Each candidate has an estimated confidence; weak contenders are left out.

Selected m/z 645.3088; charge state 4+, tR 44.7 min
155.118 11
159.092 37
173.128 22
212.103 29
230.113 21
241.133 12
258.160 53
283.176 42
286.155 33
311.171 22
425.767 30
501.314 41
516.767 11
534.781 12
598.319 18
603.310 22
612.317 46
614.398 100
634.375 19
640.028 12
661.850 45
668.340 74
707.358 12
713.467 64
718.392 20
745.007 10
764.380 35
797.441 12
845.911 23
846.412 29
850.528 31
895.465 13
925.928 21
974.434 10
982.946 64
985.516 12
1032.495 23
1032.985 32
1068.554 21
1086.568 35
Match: AGTVWVNC(cam)YNMLHHQVPFGGYK
Match confidence: highly likely
Elemental formula: C118H168N32O30S2
Theoretical neutral mass: 2577.2046 Da
Explained intensity: 34%
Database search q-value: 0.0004
Neutral mass: 2577.206 Da
Residues whose order the peaks leave open: A1-T3, V4-V6, M11-H13, Q15-V16, P17-K22
Annotated peaks:
- y(6), 668.34
- y(8), 895.47
- y(9)++, 516.77
- y(12)++, 707.36
- y(13)++, 764.38
- y(14)++, 845.91
- y(15)++, 925.93
- y(16)++, 982.95
- b(3), 230.11
- y(16)-NH3++, 974.43
- b(3)-H2O, 212.10
- b(4)-H2O, 311.17
- immonium W, 159.09
- y(14)++ iso1, 846.41

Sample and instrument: The sample: organism: Botrytis cinerea; strain: B05.10; material: mycelium; genotype: wild type; medium: YEPD; extract: anti-lactyllysine enriched tryptic peptides. Digestion of the proteins employed trypsin. Tandem mass spectra were obtained on Q Exactive HF by means of HCD fragmentation.